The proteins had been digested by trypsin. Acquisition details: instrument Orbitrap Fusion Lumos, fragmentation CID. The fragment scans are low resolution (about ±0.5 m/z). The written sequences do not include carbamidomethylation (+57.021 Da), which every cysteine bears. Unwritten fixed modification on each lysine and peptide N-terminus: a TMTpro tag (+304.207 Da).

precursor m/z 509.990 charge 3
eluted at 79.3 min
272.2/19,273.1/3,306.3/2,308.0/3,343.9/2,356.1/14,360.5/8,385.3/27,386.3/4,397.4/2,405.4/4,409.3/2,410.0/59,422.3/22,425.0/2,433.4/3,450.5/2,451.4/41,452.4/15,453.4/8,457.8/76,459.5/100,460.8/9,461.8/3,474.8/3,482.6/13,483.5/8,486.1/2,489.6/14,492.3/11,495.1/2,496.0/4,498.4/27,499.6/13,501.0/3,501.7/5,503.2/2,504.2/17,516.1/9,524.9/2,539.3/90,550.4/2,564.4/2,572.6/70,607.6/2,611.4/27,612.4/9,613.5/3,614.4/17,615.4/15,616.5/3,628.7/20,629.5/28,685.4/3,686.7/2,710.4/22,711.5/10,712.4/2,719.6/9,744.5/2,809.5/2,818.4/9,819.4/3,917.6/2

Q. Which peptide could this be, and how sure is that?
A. QSAGAVVIILPR [0.99]

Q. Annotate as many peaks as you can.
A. 272.2 y2 | 306.3 y5 2+ | 356.1 y6 2+ | 385.3 y3 | 386.3 y3 isotope | 410.0 b6 2+ | 433.4 b1 | 459.5 b7 2+ | 492.3 a2 | 498.4 y4 | 504.2 prec-H2O 3+ | 516.1 b8 2+ | 572.6 b9 2+ | 611.4 y5 | 612.4 y5 isotope | 710.4 y6 | 711.5 y6 isotope | 719.6 b5 | 809.5 y7 | 818.4 b6 | 819.4 b6 isotope | 917.6 b7

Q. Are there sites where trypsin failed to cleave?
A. Count: 0.